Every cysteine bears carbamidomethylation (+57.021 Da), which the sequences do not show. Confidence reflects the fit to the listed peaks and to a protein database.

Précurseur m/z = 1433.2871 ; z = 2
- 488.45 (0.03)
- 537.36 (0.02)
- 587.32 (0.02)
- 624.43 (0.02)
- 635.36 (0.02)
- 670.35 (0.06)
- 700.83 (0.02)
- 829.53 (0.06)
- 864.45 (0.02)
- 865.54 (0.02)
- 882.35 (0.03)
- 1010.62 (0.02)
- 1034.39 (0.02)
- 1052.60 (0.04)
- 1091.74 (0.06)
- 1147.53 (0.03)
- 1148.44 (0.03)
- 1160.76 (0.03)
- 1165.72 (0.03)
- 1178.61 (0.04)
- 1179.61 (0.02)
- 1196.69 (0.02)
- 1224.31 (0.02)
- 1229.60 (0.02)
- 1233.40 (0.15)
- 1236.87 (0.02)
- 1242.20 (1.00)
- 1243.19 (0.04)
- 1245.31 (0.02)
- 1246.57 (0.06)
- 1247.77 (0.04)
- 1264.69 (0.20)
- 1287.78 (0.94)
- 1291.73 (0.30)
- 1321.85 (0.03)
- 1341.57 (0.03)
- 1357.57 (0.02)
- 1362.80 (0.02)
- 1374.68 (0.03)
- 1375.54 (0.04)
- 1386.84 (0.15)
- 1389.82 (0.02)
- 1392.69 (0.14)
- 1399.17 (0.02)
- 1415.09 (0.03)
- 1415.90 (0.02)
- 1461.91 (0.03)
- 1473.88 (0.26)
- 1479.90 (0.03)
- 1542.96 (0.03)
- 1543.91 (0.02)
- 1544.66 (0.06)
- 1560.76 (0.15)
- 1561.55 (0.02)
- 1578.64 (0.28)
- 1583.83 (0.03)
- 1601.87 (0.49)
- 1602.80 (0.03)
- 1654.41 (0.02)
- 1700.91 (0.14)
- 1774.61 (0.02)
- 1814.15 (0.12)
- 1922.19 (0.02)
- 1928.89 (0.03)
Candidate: LAVVPQGGNTDLVGASVPVFDEIVLSLR
P(correct): 0.99
Not ruled out: none
Modified residues: none
Chemical formula: C129H213N33O40
Mass error: -1.8 ppm
Matched intensity: 85%
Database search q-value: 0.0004
Order not shown by the fragments: L1-A2, P5-T10, P18-V19, F20-D21, E22-I23, L25-R28
Interpreted peaks:
488.45,y4
587.32,y5
829.53,y7
1052.60,b11
1091.74,y9
1147.53,b12-H2O
1148.44,b12-NH3
1165.72,b12
1233.40,y24-H2O(2+)
1242.20,y24(2+)
1246.57,b13-H2O
1264.69,b13
1287.78,y11
1291.73,y25(2+)
1321.85,b14
1341.57,y26(2+)
1374.68,b15-H2O
1386.84,y12
1392.69,b15
1461.91,b16-H2O
1473.88,y13
1479.90,b16
1560.76,b17-H2O
1578.64,b17
1583.83,y15-H2O
1601.87,y15
1602.80,y15 13C
1700.91,y16
1814.15,y17
1928.89,y18

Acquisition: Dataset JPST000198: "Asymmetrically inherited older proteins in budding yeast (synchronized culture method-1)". The biological source of the sample is Saccharomyces cerevisiae. Experimental condition: material: mother cells; treatment: alpha-factor synchronization; time: one cell cycle after G1 release; fraction: fraction 2. Digestion protease: trypsin. Tandem mass spectra were obtained on LTQ Orbitrap. The fragment scans are low resolution (about ±0.5 m/z).